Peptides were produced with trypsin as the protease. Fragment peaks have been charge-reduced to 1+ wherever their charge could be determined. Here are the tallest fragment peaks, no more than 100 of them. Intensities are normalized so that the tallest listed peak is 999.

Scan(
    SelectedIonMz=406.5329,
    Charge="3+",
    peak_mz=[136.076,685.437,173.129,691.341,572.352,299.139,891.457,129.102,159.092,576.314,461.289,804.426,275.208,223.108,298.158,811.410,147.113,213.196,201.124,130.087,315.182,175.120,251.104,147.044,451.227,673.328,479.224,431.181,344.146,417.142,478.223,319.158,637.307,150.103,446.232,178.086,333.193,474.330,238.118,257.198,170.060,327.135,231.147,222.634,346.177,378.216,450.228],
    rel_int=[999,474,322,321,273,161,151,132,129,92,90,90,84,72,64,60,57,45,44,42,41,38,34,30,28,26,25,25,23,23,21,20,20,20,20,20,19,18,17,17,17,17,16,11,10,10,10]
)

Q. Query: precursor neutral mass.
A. The value is 1216.577 Da, the product of (m/z − 1.00728) and 3.

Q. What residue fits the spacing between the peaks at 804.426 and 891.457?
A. The two peaks differ by 87.031; this matches serine (S), residue mass 87.032.

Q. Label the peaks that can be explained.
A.
129.102	y1-H2O+
130.087	y1-NH3+
136.076	imm(Y)
147.113	y1+
159.092	imm(W)
173.129	int SI-CO
201.124	int SI
222.634	y3-NH3++
223.108	int YS-CO
231.147	y3++
251.104	int YS
257.198	y2-H2O+
275.208	y2+
299.139	a2+
315.182	int WK
327.135	b2+
344.146	int IDD
346.177	y5++
417.142	int DDW
431.181	int SIDD
446.232	y7++
461.289	y3+
576.314	y4+
673.328	y5-H2O+
691.341	y5+
804.426	y6+
891.457	y7+

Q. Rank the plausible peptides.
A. {"YYSIDDWKK": "99%"}

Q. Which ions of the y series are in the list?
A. y1, y2, y3, y4, y5, y6 and y7.

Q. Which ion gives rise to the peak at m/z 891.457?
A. m/z 891.457, ion y7+, the last 7 residues (SIDDWKK), charge 1+.

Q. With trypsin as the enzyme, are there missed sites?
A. Count: 1. Location: after K8.